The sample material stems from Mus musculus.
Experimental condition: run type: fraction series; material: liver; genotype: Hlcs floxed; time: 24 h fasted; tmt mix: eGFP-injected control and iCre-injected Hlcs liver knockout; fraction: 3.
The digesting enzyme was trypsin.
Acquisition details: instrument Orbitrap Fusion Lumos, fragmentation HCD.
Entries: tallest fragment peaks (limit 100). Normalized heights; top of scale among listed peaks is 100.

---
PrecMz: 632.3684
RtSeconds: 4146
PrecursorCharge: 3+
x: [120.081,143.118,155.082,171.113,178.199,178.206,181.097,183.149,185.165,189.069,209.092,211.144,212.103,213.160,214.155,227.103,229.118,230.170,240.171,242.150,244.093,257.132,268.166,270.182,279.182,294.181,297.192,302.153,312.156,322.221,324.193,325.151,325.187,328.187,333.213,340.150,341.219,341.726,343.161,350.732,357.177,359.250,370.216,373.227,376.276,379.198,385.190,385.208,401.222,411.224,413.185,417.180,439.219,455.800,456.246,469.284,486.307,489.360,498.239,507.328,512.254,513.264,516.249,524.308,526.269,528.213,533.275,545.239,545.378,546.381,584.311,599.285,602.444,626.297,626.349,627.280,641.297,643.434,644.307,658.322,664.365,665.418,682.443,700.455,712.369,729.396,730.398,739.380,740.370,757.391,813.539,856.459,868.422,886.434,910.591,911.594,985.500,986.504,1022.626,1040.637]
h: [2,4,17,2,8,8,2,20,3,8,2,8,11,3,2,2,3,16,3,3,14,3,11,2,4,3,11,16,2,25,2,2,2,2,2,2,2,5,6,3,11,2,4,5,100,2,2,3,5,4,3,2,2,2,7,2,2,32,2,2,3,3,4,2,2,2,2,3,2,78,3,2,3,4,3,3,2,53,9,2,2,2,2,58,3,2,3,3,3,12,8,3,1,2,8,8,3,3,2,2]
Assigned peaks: {"y1": 376.276, "y2": 489.360, "y3": 546.381, "y4": 643.434, "y4^2+": 322.221, "y5": 700.455, "y5^2+": 350.732, "y6": 813.539, "y7": 910.591, "y7^2+": 455.800, "b2": 189.069, "b3": 302.153, "b4": 401.222, "b5": 516.249, "b6": 644.307, "b7": 757.391, "b8": 856.459, "b9": 985.500, "y1-NH3": 359.250, "b5-H2O": 498.239, "b6-H2O": 626.297, "b6-NH3": 627.280, "b7-H2O": 739.380, "b7-NH3": 740.370, "a4": 373.227, "a7": 729.396, "internal GL-CO": 143.118, "internal GP": 155.082, "internal GL": 171.113, "internal PL-CO": 183.149, "internal LV-CO": 185.165, "internal EP-H2O": 209.092, "internal PL": 211.144, "internal GPG": 212.103, "internal LV": 213.160, "internal QL-CO": 214.155, "internal EP": 227.103, "internal VE": 229.118, "internal QL": 242.150, "internal DQ": 244.093, "internal PLG": 268.166, "internal GLV": 270.182, "internal LGPG": 325.187, "internal LVD": 328.187, "internal QLV": 341.219, "internal VDQ": 343.161, "internal DQL": 357.177, "internal GLVD": 385.208, "internal LVDQ": 456.246, "whole tag": 230.170, "y7 isotope": 911.594}
Peptide matches:
  MGLVDQLVEPLGPGIK[+229.1629], almost certain
Mods: a TMT 6/10/11-plex tag on K16; Mass error: +1.7 ppm; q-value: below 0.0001; Source protein: Trifunctional enzyme subunit alpha, mitochondrial (Hadha, Q8BMS1); Position in protein: 215-230; Taxon: Mus musculus; Observed mass: 1894.083 Da; Residues the ladder does not order: M1-G2